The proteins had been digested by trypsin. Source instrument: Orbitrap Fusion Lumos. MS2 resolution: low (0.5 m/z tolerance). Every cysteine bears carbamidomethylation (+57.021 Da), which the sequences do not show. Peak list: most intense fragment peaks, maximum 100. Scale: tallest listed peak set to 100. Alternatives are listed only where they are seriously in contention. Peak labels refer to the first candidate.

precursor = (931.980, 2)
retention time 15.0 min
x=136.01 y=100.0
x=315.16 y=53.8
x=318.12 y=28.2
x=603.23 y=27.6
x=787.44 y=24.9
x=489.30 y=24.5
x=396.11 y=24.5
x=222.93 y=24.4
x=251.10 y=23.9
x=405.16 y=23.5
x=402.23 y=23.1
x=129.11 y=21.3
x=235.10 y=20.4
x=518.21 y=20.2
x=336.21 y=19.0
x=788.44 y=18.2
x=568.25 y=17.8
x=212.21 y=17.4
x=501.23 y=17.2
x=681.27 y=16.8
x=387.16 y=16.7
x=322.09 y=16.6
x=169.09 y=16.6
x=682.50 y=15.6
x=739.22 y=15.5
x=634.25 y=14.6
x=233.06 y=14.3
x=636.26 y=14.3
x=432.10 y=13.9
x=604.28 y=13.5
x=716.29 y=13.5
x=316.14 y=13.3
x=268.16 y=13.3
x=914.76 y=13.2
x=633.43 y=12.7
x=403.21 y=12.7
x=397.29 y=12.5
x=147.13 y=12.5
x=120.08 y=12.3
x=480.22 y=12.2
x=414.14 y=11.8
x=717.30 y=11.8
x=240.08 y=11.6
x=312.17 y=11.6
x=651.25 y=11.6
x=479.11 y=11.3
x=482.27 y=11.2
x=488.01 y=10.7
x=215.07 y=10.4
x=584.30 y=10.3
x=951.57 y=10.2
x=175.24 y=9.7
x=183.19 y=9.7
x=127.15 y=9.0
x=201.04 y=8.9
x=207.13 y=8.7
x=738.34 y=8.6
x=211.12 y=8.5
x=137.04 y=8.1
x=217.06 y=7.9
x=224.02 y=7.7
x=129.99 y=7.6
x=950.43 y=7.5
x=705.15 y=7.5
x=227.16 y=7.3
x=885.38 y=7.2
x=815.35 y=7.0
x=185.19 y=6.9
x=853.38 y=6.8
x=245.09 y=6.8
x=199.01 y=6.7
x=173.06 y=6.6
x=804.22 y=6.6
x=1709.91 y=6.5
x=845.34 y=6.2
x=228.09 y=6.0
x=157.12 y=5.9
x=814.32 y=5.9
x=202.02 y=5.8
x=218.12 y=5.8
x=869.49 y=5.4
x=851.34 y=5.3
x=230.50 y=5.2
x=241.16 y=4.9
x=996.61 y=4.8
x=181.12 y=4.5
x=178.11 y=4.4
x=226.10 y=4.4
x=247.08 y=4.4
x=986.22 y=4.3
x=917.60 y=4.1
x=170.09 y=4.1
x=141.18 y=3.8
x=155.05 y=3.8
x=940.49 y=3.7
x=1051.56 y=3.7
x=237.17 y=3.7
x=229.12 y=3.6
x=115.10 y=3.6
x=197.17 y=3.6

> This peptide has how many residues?
Residue count: 17.

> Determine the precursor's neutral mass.
1861.945 Da, which is the difference m/z − 1.00728 multiplied by 2.

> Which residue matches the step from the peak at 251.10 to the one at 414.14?
The interval measures 163.04 and matches tyrosine (Y), residue mass 163.06.

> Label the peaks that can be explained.
y1 = 147.13; y2 = 218.12; y3 = 315.16; y4 = 402.23; y5 = 489.30; y6 = 603.23; y7 = 716.29; y8 = 787.44; y9 = 950.43; y10 = 1051.56; b2 = 251.10; b3 = 414.14; y1-H2O = 129.11; y2-NH3 = 201.04; b2-H2O = 233.06; b3-H2O = 396.11; b5-H2O = 568.25; b6-H2O = 681.27; a8 = 885.38; y6 isotope = 604.28

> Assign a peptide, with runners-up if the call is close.
YSYATLITYAINSSPAK - 99%

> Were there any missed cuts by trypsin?
Zero.

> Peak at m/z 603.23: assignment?
Ion y6 is the peak at m/z 603.23: the last 6 residues (NSSPAK), charge 1+.

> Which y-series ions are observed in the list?
y1, y2, y3, y4, y5, y6, y7, y8, y9 and y10.